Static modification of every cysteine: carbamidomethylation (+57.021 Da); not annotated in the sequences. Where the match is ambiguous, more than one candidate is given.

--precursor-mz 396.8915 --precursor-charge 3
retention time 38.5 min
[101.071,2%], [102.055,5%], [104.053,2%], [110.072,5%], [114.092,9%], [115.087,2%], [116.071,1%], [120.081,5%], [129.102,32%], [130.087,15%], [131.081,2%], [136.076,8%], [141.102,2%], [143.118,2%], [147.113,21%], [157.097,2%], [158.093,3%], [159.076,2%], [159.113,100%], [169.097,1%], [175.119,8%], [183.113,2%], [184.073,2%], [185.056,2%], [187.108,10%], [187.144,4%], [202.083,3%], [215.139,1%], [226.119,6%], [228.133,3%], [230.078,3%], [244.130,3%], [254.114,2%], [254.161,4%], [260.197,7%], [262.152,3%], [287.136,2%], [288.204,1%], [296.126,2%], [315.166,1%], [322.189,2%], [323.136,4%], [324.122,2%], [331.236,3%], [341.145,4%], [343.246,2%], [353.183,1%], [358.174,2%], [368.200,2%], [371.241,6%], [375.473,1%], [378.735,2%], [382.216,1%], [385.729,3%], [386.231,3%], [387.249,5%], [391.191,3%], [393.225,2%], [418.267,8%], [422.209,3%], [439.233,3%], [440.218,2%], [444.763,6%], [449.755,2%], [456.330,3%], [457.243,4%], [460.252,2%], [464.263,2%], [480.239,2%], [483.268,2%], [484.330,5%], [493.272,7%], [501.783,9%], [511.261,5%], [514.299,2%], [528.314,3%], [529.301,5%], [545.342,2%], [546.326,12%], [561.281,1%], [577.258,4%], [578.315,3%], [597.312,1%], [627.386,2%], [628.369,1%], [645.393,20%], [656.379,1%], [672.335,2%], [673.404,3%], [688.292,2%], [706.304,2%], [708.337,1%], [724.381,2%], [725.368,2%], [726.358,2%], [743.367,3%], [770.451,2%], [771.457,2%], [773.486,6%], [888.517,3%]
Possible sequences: {"SVNDKVQSAIK": 0.99}
Theoretical neutral mass: 1187.6510 Da | Cleavages seen: 9 of 10 | Protein match: Uncharacterized protein (DPMN_088340, A0A9D4QX75) | Protein positions: 621-631 | Measured neutral mass: 1187.653 Da | Order taken from the database: S1-V2
Assignments: 159.113 -> a2; 129.102 -> y1-H2O; 147.113 -> y1; 645.393 -> y6; 130.087 -> y1-NH3; 546.326 -> y5; 187.108 -> b2; 501.783 -> y9 2+; 418.267 -> y4; 260.197 -> y2; 493.272 -> y9-NH3 2+; 444.763 -> y8 2+; 773.486 -> y7; 387.249 -> y7 2+; 529.301 -> y5-NH3; 457.243 -> int VNDK; 202.083 -> int ND-CO; 230.078 -> int ND; 528.314 -> y5-H2O; 244.130 -> int DK; 888.517 -> y8; 228.133 -> int VQ; 331.236 -> y3; 287.136 -> int QSA; 627.386 -> y6-H2O; 358.174 -> int NDK; 378.735 -> y7-NH3 2+; 101.071 -> immonium Q; 159.076 -> int SA; 131.081 -> int SA-CO; 628.369 -> y6-NH3; 169.097 -> b2-H2O; 315.166 -> int VQS

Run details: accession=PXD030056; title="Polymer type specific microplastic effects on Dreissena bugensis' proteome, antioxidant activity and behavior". Sample source (organism): Dreissena rostriformis bugensis. Sample details: material: digestive gland. The digesting enzyme was trypsin. MS instrument: Q Exactive HF-X.